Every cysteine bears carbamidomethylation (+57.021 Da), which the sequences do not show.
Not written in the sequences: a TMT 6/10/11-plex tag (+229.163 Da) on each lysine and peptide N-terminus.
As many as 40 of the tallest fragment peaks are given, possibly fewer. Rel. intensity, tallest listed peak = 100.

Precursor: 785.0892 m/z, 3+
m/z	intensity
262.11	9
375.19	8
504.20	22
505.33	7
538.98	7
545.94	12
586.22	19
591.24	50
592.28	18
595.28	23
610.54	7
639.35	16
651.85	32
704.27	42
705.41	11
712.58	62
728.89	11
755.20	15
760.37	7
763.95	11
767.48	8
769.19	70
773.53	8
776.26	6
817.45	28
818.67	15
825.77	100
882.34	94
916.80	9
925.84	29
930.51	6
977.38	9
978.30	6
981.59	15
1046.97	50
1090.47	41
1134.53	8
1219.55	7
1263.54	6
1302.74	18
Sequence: LLEYDNIEGM[+15.9949]ILLSELSR, 99%
Cleavages seen: 10 of 17 | Source protein: Eukaryotic translation initiation factor 2 subunit alpha (SUI2, P20459) | Measured neutral mass: 2352.246 Da
Explained peaks:
262.11	9	y2
375.19	8	y3
504.20	22	y4
505.33	7	y4 13C
538.98	7	n/a
545.94	12	b7++
586.22	19	n/a
591.24	50	y5
592.28	18	y5 13C
595.28	23	n/a
610.54	7	n/a
639.35	16	n/a
651.85	32	n/a
704.27	42	y6
705.41	11	y6 13C
712.58	62	b10++
728.89	11	n/a
755.20	15	n/a
760.37	7	n/a
763.95	11	n/a
767.48	8	n/a
769.19	70	b11++
773.53	8	n/a
776.26	6	n/a
817.45	28	y7
818.67	15	n/a
825.77	100	b12++
882.34	94	b13++
916.80	9	n/a
925.84	29	b14++
930.51	6	y8
977.38	9	b6
978.30	6	b6 13C
981.59	15	n/a
1046.97	50	b16++
1090.47	41	b7 or b17++
1134.53	8	y10
1219.55	7	b8
1263.54	6	y11
1302.74	18	n/a

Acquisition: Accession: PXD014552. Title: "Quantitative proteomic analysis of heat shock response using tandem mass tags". This sample is of Saccharomyces cerevisiae origin. Recorded for this sample: run type: fraction series; method: TMT 2-plex, multinotch SPS-MS3, Orbitrap Fusion; fraction: super-fraction 3. The fragment scans are low resolution (about ±0.5 m/z).